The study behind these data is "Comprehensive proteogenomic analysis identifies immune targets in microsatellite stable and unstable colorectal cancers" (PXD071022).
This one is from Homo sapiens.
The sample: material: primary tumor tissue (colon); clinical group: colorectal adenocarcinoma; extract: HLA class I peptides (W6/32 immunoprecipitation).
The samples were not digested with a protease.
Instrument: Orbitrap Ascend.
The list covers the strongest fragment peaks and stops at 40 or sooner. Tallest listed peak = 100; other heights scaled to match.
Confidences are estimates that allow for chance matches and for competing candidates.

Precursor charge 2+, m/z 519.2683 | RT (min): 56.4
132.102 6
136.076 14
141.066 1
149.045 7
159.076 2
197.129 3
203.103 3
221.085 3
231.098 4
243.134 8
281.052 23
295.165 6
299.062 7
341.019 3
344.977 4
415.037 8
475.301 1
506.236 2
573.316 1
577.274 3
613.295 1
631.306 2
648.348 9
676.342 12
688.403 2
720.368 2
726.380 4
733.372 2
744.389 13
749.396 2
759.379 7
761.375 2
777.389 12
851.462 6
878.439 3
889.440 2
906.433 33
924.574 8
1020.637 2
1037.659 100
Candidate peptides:
#1 GEYRAVTEL | 99%
Modified residues: none; Calculated mass: 1036.5189 Da; Error: +3.0 ppm; Intensity explained: 36%; Cleavages seen: 7 of 8; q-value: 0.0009; Measured neutral mass: 1036.522 Da; Residues whose order the peaks leave open: G1-E2
Peaks accounted for: 132.102 y1 | 136.076 Imm-Y | 159.076 a2 | 243.134 y2-H2O | 506.236 b4 | 577.274 b5 | 648.348 a6 | 676.342 b6 | 688.403 y6 | 749.396 a7 | 759.379 b7-H2O | 777.389 b7 | 851.462 y7 | 878.439 a8 | 906.433 b8